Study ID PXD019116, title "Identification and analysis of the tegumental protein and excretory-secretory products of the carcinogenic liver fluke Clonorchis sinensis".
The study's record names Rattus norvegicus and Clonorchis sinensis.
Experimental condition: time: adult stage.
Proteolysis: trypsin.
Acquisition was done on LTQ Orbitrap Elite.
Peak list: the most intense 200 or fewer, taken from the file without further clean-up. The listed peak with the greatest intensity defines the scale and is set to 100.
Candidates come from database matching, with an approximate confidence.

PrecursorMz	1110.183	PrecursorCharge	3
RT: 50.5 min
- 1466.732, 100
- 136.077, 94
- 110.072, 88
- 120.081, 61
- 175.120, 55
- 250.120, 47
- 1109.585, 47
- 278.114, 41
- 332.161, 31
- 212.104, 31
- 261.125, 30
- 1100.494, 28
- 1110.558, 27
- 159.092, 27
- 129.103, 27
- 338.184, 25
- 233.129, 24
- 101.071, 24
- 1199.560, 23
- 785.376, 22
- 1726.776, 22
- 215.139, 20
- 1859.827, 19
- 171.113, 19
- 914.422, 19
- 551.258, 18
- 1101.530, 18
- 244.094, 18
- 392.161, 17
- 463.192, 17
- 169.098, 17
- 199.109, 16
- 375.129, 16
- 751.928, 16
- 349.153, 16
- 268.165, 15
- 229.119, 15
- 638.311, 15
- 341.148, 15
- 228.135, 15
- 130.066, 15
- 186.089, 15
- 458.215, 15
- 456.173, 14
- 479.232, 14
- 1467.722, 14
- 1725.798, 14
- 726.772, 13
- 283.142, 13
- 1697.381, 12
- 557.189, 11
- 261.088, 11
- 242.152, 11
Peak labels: 175.120 (y1), 338.184 (y2), 638.311 (y4), 785.376 (y5), 914.422 (y6), 1100.494 (y7), 1199.560 (y8), 1466.732 (y11), 1859.827 (y14), 278.114 (b2), 392.161 (b3), 463.192 (b4), 458.215 (y3-NH3), 261.088 (b2-NH3), 375.129 (b3-NH3), 250.120 (a2), 171.113 (int. GL), 186.089 (int. NA), 199.109 (int. TP), 229.119 (int. DL), 233.129 (int. PY-CO), 244.094 (int. QD), 261.125 (int. PY), 268.165 (int. PGL), 332.161 (int. PYA), 349.153 (int. YNA), 479.232 (int. PYAF), 101.071 (Q immonium), 110.072 (H immonium), 120.081 (F immonium), 136.077 (Y immonium), 159.092 (W immonium)
Interpretation: NYNAQDLATPYAFYDDPGLVWEFYHYR
Est. probability: 0.90
Calculated monoisotopic mass: 3327.4938 Da; Matched intensity: 72%; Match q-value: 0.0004; Protein match: NAD-dependent protein deacylase (CSKR_104146, A0A8T1ML30); Taxon: Clonorchis sinensis